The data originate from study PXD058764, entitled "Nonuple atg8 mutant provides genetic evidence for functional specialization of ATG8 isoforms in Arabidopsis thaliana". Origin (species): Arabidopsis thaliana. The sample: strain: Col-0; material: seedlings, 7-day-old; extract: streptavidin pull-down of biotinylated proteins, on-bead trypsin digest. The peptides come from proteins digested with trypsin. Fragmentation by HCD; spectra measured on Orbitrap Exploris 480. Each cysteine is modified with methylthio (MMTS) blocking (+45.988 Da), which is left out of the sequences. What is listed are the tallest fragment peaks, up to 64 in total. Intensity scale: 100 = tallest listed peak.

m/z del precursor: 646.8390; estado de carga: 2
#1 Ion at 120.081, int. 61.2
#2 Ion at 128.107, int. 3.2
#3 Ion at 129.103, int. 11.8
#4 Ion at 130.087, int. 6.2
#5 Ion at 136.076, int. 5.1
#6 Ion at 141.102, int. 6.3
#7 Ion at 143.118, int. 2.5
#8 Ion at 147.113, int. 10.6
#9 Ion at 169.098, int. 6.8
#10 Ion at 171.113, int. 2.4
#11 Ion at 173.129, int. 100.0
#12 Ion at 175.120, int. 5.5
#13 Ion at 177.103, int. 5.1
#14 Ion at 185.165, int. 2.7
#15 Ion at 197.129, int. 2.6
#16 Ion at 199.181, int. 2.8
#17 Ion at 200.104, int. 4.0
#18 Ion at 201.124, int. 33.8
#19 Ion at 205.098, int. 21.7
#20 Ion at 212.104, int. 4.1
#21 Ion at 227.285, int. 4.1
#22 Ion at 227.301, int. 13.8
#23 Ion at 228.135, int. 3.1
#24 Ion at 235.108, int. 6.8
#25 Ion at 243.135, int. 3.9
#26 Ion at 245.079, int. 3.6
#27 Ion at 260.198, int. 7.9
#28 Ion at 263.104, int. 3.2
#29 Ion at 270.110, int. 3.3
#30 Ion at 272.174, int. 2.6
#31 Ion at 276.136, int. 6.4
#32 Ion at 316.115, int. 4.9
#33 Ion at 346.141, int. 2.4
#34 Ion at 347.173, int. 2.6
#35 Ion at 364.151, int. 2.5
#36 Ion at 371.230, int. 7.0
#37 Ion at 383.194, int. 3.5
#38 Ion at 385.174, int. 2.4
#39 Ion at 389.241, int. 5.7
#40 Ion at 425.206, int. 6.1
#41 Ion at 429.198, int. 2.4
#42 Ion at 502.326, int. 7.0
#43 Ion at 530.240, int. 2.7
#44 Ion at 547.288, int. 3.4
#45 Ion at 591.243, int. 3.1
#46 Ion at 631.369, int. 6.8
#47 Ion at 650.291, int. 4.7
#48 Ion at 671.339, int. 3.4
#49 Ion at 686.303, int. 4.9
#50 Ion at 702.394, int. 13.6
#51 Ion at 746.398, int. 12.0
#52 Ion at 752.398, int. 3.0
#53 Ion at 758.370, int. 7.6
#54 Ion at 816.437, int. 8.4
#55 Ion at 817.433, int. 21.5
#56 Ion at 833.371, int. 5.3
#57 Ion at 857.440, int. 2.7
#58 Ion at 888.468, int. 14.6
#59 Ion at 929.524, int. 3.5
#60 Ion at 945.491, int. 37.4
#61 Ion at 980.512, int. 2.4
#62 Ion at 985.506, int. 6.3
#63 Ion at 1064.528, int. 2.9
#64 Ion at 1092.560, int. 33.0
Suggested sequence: SIFGAADEIELK 99%
Molecular formula: C58H93N13O20
Calculated mass: 1291.6660 Da
Backbone bonds with an ion: 10 of 11
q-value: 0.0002
Measured neutral mass: 1291.663 Da
Order not shown by the fragments: S1-I2
Peak annotations:
immonium F: 120.081
y1-18: 129.103
y1-17: 130.087
y1: 147.113
a2: 173.129
int(FG-28): 177.103
int(GAA): 200.104
b2: 201.124
int(FG): 205.098
int(EI): 243.135
int(DE): 245.079
y2: 260.198
int(FGA): 276.136
int(ADE): 316.115
int(FGAA): 347.173
y3-18: 371.230
y3: 389.241
int(ADEI): 429.198
y4: 502.326
b6: 547.288
y5: 631.369
y6: 746.398
y7: 817.433
y8: 888.468
y9: 945.491
y10: 1092.560